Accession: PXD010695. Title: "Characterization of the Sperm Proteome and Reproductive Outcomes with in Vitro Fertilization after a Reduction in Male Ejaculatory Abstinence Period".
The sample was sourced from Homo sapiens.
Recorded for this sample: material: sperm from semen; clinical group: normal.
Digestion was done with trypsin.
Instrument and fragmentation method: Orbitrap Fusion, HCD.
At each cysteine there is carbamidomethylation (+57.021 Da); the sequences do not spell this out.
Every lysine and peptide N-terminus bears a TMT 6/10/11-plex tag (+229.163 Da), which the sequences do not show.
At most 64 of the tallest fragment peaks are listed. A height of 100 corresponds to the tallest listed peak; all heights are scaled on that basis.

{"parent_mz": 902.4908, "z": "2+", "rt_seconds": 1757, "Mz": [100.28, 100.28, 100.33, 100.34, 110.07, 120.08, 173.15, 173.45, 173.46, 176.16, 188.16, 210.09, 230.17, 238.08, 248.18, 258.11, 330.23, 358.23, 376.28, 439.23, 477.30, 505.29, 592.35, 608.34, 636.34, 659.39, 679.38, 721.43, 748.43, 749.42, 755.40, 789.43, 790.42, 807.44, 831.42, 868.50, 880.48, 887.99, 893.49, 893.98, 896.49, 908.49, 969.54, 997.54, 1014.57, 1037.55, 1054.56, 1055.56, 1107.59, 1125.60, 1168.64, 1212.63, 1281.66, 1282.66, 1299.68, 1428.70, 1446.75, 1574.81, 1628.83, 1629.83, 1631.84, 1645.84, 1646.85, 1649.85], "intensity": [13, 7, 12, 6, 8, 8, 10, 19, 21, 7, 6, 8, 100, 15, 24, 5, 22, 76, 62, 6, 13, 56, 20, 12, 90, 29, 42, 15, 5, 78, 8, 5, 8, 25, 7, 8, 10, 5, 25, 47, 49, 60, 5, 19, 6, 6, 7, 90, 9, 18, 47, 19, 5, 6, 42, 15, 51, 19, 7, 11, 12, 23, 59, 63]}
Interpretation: QFMIFTQSSEK - confident
Elemental formula: C76[13C]8H132N16[15N]2O23S | Calculated mass: 1802.9643 Da | Bonds covered: 9 of 10 | Residues the ladder does not order: S9-E10
Peak annotations: y1 = 376.28; y3 = 592.35; y4 = 679.38; y5 = 807.44; y6 = 908.49; y7 = 1055.56; y8 = 1168.64; y10 = 1446.75; b1 = 358.23; b2 = 505.29; b3 = 636.34; b4 = 749.42; b5 = 896.49; b6 = 997.54; b7 = 1125.60; b8 = 1212.63; b10 = 1428.70; y5-H2O = 789.43; y5-NH3 = 790.42; y7-H2O = 1037.55; b7-H2O = 1107.59; b9-H2O = 1281.66; a1 = 330.23; a2 = 477.30; a3 = 608.34; a4 = 721.43; a5 = 868.50; a6 = 969.54; prec-H2O(2+) = 893.49; prec-NH3(2+) = 893.98; imm F = 120.08; intact tag = 230.17; b9-H2O M+1 = 1282.66